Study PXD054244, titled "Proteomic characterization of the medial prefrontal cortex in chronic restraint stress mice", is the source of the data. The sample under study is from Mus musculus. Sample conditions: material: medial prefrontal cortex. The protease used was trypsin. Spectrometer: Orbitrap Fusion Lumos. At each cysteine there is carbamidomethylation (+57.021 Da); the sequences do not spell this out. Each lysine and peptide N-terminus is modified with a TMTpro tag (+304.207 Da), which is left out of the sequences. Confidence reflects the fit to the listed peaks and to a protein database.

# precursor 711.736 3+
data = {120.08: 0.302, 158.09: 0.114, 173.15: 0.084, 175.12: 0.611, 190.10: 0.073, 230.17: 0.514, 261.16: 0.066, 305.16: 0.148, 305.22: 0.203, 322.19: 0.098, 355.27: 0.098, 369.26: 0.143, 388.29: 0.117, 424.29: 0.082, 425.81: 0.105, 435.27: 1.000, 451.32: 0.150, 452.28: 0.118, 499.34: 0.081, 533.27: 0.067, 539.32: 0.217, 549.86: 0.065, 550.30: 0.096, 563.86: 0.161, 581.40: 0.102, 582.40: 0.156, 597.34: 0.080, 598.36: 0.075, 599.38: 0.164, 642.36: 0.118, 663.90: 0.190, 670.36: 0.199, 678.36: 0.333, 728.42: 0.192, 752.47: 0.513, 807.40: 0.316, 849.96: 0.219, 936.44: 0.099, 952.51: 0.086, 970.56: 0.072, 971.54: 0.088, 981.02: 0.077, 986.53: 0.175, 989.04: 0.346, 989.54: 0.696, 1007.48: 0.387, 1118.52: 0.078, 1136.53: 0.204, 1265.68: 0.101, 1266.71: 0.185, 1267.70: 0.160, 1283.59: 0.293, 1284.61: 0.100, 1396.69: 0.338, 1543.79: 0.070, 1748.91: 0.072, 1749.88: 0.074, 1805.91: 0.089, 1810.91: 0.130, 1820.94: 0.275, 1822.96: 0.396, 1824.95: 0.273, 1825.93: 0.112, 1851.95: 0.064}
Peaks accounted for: {"435.27": "y3", "175.12": "y1", "1007.48": "y8", "1396.69": "y11", "678.36": "y5", "807.40": "y6", "120.08": "Imm-F", "1283.59": "y10", "849.96": "b9++", "1136.53": "y9", "305.22": "cleaved tag", "728.42": "b7++", "663.90": "b6++", "599.38": "b5++", "563.86": "b4++", "305.16": "y2-NH3", "369.26": "b1++", "158.09": "y1-NH3", "425.81": "b2++", "936.44": "y7", "322.19": "y2", "550.30": "y4", "499.34": "b3++", "1118.52": "y9-H2O", "533.27": "y4-NH3", "261.16": "int. LF"}
Candidates, best first: {"KLFEAEEQDLFR": "99%"}
Modified residues: only the fixed ones; Calculated monoisotopic mass: 2132.1763 Da; Explained intensity: 48%; Backbone bonds with an ion: 11 of 11; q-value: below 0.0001; Protein match: EH domain-containing protein 3 (Ehd3, Q9QXY6); Protein positions: 269-280; Taxon: Mus musculus; Observed mass: 2132.186 Da; Order not fixed by the main ion series: none